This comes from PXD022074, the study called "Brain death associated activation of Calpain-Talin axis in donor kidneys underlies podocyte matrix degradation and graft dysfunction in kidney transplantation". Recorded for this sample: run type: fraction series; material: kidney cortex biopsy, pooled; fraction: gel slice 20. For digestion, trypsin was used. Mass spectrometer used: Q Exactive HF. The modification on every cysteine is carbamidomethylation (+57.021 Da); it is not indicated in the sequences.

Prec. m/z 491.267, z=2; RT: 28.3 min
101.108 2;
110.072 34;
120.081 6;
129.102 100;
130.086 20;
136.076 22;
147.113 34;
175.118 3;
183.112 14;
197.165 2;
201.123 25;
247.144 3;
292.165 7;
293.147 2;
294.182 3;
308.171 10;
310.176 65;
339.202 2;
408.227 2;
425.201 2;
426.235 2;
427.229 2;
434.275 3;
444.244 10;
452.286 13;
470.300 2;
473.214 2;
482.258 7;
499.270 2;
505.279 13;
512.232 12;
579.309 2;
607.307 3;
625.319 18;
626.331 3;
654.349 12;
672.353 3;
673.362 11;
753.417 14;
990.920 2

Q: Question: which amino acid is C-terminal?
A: Lysine (K)

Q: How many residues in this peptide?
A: Length: 8 residues.

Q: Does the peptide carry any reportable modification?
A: No, none.

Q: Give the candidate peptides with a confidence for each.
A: EVKLSDYK (near certain)

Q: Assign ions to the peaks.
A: immonium K = 101.108, y1-H2O = 129.102, y1-NH3 = 130.086, immonium Y = 136.076, y1 = 147.113, a2 = 201.123, y2-H2O = 292.165, y2-NH3 = 293.147, y2 = 310.176, b3-H2O = 339.202, y3 = 425.201, internal KLSD = 444.244, b4-H2O = 452.286, b4 = 470.300, parent-H2O++ = 482.258, y4 = 512.232, y5-H2O = 607.307, y5 = 625.319, b6-H2O = 654.349, b6 = 672.353, y6 = 753.417
Probable second peptide in the scan: IGHPAPNFK/2 at m/z 490.77, with y2 = 294.182, b3 = 308.171, y3 = 408.227, y4 = 505.279, y6 = 673.362